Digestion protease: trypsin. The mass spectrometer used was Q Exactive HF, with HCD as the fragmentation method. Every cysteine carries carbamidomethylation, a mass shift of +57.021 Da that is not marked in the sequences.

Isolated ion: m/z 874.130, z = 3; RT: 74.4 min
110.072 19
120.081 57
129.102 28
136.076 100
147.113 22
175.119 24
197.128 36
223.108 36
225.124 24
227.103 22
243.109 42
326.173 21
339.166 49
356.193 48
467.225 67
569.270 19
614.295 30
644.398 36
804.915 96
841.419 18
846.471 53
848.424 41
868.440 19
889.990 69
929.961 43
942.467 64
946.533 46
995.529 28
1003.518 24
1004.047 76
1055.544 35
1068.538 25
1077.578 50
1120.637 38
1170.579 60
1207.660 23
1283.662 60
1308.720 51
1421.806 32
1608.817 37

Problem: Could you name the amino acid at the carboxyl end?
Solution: Lysine, symbol K.

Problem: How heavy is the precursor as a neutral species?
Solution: Take the m/z, subtract 1.00728, multiply what remains by 3, and you get 2619.368 Da.

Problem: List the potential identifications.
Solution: (-17.03)-QINQFDLSGNVITSPEHLPTLSVK, high, 99%

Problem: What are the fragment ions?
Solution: 1004.047 (y19^2); 889.990 (y17^2); 467.225 (b4); 120.081 (imm. F); 846.471 (y16^2); 1308.720 (y12); 1077.578 (y20^2); 339.166 (b3); 356.193 (INQ internal); 946.533 (y18^2); 243.109 (NQ internal); 1120.637 (y10); 644.398 (y6); 197.128 (a2); 1421.806 (y13); 614.295 (b5); 995.529 (y19-NH3^2); 129.102 (y1-H2O); 225.124 (b2); 1207.660 (y11); 227.103 (PE internal); 147.113 (y1); 110.072 (imm. H); 868.440 (parent-NH3^3)

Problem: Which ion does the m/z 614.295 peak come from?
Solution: Ion: b5. m/z: 614.295. Corresponds to the first 5 residues (QINQF), charge 1+.

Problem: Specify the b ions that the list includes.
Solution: b2, b3, b4 and b5.